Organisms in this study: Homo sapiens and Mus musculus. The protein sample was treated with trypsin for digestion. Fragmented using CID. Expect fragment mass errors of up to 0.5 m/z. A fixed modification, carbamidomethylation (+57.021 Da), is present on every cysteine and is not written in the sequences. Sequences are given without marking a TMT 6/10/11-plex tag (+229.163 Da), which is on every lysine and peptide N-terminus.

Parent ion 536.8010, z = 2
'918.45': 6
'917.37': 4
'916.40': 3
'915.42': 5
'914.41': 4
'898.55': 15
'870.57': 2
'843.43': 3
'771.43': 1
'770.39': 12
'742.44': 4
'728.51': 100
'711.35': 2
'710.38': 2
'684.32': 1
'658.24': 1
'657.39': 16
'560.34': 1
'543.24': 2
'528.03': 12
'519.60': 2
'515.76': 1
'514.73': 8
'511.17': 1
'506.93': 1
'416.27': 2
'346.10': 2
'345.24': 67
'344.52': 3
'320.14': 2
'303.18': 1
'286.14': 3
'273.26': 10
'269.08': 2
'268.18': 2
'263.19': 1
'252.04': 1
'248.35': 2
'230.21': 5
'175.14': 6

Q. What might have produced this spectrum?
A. DPTNIQR 0.98

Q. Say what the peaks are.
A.
175.14 y1 +R
303.18 y2 +Q
416.27 y3 +I
728.51 y6 +PTN
345.24 b1 +D
543.24 b3 +PT
657.39 b4 +N
770.39 b5 +I
898.55 b6 +Q
286.14 y2-17
711.35 y6-17
742.44 a5
528.03 precursor-18^2
658.24 b4 M+1
771.43 b5 M+1

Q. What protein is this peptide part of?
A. Spectrin alpha chain, erythrocytic 1 (Spta1, P08032, Mus musculus), residues 1528 to 1534.

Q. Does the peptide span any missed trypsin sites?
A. It has none.

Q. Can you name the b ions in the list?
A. b1, b3, b4, b5 and b6.

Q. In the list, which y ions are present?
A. y1, y2, y3 and y6.